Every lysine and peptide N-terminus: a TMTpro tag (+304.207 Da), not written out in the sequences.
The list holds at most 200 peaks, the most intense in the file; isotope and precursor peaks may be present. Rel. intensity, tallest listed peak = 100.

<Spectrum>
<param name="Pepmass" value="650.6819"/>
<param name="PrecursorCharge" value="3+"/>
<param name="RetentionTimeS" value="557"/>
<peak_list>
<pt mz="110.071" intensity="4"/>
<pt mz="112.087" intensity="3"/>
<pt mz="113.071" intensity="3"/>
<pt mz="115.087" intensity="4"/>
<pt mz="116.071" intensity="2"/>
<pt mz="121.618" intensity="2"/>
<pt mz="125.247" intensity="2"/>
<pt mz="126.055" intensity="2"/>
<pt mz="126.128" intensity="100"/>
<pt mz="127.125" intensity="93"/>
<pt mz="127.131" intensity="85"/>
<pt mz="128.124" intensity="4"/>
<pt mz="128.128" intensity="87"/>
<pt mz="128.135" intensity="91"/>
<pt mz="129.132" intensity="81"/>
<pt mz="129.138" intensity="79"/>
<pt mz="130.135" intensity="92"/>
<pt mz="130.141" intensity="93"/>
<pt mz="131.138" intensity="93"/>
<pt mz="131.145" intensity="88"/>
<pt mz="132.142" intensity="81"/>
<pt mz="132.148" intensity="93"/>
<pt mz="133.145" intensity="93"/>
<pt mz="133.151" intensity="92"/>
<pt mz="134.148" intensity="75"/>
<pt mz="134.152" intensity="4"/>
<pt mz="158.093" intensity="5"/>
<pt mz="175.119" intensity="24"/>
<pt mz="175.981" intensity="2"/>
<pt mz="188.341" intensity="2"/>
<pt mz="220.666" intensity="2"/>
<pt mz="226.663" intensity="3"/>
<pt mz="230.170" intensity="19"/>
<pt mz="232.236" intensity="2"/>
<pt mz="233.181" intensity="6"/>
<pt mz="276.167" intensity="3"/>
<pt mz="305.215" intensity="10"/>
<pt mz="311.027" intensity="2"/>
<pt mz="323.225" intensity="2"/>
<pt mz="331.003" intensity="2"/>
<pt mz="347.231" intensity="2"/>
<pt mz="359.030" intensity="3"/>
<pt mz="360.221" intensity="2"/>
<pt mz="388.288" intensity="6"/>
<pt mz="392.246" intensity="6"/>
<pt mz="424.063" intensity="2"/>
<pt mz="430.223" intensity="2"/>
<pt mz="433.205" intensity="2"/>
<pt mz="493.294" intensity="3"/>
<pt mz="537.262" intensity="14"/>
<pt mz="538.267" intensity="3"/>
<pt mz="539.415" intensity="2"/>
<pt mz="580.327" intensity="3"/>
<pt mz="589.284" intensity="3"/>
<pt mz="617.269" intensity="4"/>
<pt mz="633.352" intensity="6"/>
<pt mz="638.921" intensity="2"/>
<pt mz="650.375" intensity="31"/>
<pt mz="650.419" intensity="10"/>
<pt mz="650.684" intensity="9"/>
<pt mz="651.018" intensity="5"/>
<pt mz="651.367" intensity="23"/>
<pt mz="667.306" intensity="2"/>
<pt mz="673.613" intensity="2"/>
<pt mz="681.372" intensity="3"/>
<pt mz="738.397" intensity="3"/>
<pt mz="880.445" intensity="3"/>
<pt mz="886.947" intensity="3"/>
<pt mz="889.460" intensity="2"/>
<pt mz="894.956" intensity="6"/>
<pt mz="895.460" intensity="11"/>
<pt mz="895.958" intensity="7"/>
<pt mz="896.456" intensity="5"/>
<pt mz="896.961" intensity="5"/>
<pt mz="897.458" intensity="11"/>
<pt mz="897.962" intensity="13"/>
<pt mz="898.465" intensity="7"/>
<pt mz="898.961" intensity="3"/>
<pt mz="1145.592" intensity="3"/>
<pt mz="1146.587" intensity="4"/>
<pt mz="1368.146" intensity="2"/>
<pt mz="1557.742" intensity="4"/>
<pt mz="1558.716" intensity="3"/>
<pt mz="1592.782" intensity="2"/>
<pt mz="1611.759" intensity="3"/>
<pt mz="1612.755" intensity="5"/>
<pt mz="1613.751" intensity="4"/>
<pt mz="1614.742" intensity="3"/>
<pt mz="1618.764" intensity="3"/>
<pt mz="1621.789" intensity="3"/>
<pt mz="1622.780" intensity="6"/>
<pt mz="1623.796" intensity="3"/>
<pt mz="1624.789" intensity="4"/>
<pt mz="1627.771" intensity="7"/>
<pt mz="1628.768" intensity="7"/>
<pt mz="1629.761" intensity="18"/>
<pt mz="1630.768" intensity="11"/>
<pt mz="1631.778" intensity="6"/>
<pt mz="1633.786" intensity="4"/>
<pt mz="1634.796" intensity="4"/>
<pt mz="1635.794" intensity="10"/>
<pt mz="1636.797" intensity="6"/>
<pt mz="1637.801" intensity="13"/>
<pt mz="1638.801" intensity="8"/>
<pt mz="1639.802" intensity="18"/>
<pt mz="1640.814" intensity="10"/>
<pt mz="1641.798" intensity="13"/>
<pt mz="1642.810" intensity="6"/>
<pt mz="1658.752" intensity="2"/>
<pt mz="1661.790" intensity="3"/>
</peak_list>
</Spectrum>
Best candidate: STSTGNKESSSTR [99%]
Mods: only the fixed ones; Calculated mass: 1949.0311 Da; Explained intensity: 77%; Bond coverage: 8 of 12; Taxon: Homo sapiens; Neutral mass: 1949.024 Da; Order not shown by the fragments: N6-E8
Peaks accounted for: 126.128 -> reporter ion | 133.145 -> reporter ion | 130.141 -> reporter ion | 132.148 -> reporter ion | 131.138 -> reporter ion | 127.125 -> reporter ion | 130.135 -> reporter ion | 133.151 -> reporter ion | 128.135 -> reporter ion | 131.145 -> reporter ion | 128.128 -> reporter ion | 127.131 -> reporter ion | 132.142 -> reporter ion | 129.132 -> reporter ion | 129.138 -> reporter ion | 134.148 -> reporter ion | 175.119 -> y1 | 537.262 -> y5 | 305.215 -> tag ion | 650.684 -> parent+++ | 392.246 -> b1 | 158.093 -> y1-NH3 | 651.018 -> parent+++ isotope | 128.124 -> reporter ion | 134.152 -> reporter ion | 493.294 -> b2 | 112.087 -> R-NH3 immonium | 538.267 -> y5 isotope | 276.167 -> y2 | 580.327 -> b3 | 738.397 -> b5 | 681.372 -> b4 | 433.205 -> y4-NH3

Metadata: Species sampled: Homo sapiens. Experimental condition: strain: LNCaP; material: nuclear lysate. Enzymatic digestion was performed using trypsin. Measured on Orbitrap Exploris 480 (HCD).